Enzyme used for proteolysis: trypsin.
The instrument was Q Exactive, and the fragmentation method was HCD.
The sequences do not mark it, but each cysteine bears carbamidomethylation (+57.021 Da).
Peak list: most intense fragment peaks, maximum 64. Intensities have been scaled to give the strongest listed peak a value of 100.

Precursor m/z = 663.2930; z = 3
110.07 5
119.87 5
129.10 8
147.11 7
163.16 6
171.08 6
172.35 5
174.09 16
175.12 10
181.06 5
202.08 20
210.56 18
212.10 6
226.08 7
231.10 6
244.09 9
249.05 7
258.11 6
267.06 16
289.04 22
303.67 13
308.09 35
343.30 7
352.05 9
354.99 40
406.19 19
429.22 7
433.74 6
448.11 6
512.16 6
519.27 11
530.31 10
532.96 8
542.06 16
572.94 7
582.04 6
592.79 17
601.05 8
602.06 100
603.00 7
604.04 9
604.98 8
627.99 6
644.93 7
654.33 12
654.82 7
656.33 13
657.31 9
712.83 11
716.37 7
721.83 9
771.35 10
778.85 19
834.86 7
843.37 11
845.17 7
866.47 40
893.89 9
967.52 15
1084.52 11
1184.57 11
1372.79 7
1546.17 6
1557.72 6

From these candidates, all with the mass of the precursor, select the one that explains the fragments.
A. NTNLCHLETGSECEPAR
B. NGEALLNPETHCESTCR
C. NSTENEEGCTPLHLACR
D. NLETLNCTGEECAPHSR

C

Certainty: firm
Annotation:
ion	m/z
H immonium	110.07
a2	174.09
y1	175.12
b2	202.08
y3	406.19
y7++	433.74
y4	519.27
y10++	592.79
y5	656.33
y11++	657.31
y12-H2O++	712.83
y12++	721.83
y13++	778.85
y14-NH3++	834.86
y14++	843.37
y7	866.47
y15++	893.89
y8	967.52
y10	1184.57